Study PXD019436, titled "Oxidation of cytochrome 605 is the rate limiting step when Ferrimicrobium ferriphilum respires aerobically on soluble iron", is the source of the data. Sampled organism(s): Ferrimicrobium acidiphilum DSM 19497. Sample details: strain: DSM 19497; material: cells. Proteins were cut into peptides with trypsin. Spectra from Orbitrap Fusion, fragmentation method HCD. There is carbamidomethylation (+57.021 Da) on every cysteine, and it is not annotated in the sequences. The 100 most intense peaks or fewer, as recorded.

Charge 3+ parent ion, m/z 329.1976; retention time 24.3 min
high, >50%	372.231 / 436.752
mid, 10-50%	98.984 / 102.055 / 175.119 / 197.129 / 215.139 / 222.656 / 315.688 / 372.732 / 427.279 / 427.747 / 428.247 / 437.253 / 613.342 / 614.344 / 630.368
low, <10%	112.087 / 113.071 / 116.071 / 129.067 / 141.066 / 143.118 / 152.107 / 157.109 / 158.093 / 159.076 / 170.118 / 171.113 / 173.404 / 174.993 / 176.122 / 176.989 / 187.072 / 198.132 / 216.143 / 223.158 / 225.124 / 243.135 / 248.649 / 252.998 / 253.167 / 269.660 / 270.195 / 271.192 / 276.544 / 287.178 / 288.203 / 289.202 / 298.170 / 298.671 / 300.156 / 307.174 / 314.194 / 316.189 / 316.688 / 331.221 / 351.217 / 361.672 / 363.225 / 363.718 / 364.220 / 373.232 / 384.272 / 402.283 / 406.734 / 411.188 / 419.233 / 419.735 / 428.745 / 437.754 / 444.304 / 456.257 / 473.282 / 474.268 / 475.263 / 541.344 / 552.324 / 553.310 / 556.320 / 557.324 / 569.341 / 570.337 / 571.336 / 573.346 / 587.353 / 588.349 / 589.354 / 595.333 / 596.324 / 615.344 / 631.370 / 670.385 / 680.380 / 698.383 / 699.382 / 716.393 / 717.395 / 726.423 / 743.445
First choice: LELGELRR (99%)
Formula: C42H76N14O13 | Calculated mass: 984.5716 Da | Error: -0.7 ppm | Explained intensity: 82% | Backbone bonds with an ion: 7 of 7 | Protein match: Uncharacterized protein (FEAC_18150, A0A0D8FT46) | Location: 273-280 | Precursor neutral mass: 984.571 Da
Ion assignments: immonium E 102.055; immonium R-17 112.087; internal-LG-28 143.118; y1-18 157.109; y1-17 158.093; internal-GE-28 159.076; internal-LG 171.113; y1 175.119; y1 13C 176.122; internal-GE 187.072; a2 215.139; a2 13C 216.143; y3^2+ 222.656; y3^2+ 13C 223.158; b2-18 225.124; b2 243.135; internal-LR 270.195; y4^2+ 287.178; internal-ELG 300.156; y5-17^2+ 307.174; y2-17 314.194; y5^2+ 315.688; y5^2+ 13C 316.189; y5^2+ 13C2 316.688; y2 331.221; y6-18^2+ 363.225; y6-17^2+ 363.718; y6-17^2+ 13C 364.220; y6^2+ 372.231; y6^2+ 13C 372.732; y6^2+ 13C2 373.232; y3-17 427.279; y7-18^2+ 427.747; y7-18^2+ 13C 428.247; y7-18^2+ 13C2 428.745; y7^2+ 436.752; y7^2+ 13C 437.253; y7^2+ 13C2 437.754; y3 444.304; internal-GELR 456.257; y4-17 556.320; y4-17 13C 557.324; y4 573.346; y5-17 613.342; y5-17 13C 614.344; y5-17 13C2 615.344; y5 630.368; y5 13C 631.370; y6-17 726.423